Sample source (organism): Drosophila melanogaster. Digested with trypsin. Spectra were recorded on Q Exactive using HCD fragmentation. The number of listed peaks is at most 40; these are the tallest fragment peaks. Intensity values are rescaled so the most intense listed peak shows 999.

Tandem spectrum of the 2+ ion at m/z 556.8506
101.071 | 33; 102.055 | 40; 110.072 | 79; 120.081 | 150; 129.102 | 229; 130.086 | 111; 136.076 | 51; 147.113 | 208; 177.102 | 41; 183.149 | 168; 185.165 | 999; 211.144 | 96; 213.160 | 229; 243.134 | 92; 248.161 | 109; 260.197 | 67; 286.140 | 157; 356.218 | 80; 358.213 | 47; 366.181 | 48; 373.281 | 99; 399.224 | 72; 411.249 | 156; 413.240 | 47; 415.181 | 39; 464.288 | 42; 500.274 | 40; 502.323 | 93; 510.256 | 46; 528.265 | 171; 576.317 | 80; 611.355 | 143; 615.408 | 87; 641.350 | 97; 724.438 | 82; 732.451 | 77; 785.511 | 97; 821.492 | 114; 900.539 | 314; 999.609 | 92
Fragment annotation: 185.165 -> a2, 900.539 -> y8, 129.102 -> y1-H2O, 213.160 -> b2, 147.113 -> y1, 286.140 -> internal-DGI, 130.086 -> y1-NH3, 373.281 -> y3, 785.511 -> y7, 502.323 -> y4, 999.609 -> y9, 243.134 -> internal-IE, 615.408 -> y5, 356.218 -> internal-IIE, 399.224 -> internal-DGII, 260.197 -> y2, 413.240 -> internal-GIIE, 102.055 -> Imm-E
Candidate sequences:
* IVDGIIELLK, probability 99%
Mods: none
Formula: C52H93N11O15
Share of listed intensity explained: 62%
Stretches of unproven order: G4-I5